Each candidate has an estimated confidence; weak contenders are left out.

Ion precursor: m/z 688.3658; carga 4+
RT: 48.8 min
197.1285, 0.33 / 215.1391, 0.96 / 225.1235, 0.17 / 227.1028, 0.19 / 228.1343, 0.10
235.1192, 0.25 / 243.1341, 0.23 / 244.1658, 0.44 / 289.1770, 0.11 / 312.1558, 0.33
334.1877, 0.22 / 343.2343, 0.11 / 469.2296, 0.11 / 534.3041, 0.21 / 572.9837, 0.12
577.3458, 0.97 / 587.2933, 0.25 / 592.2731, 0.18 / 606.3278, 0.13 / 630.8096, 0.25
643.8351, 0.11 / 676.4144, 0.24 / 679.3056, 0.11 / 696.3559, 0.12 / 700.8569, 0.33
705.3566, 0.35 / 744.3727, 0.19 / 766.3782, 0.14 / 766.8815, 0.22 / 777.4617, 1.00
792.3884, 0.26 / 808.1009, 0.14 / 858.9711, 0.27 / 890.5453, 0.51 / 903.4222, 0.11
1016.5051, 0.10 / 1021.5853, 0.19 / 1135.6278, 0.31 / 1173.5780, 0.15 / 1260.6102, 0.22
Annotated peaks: 244.1658 = y2, 343.2343 = y3, 577.3458 = y5, 289.1770 = y5²⁺, 676.4144 = y6, 777.4617 = y7, 890.5453 = y8, 1021.5853 = y9, 1135.6278 = y10, 858.9711 = y15²⁺, 572.9837 = y15³⁺, 243.1341 = b2, 1260.6102 = b11, 630.8096 = b11²⁺, 225.1235 = b2-H2O, 312.1558 = b3-H2O, 903.4222 = b8-H2O, 1016.5051 = b9-H2O, 215.1391 = a2, 197.1285 = int(VP), 227.1028 = int(PE), 228.1343 = int(IN), 235.1192 = int(PH), 334.1877 = int(VPH), 469.2296 = int(PEIE), 592.2731 = int(PEVEH), 696.3559 = int(PEIEIN), 705.3566 = int(PEVEHI)
Candidate sequences:
  EISPEVEHIPEIEINMLTVPHVPK (90%)
PTMs: none; Monoisotopic mass: 2749.4361 Da; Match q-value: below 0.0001; Protein's organism: Homo sapiens; Neutral mass: 2749.434 Da; Order not fixed by the main ion series: E1-I2, S3-I9, P10-E11, I12-I14, P20-H21, P23-K24

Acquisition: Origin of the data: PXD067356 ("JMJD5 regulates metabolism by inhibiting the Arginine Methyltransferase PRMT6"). The study's record names Homo sapiens and Mus musculus. Recorded for this sample: genotype: JMJD5 catalytically dead mutant. Protein digestion was performed with trypsin. The peptide ions were fragmented by HCD; the mass spectrometer was Orbitrap Fusion Lumos.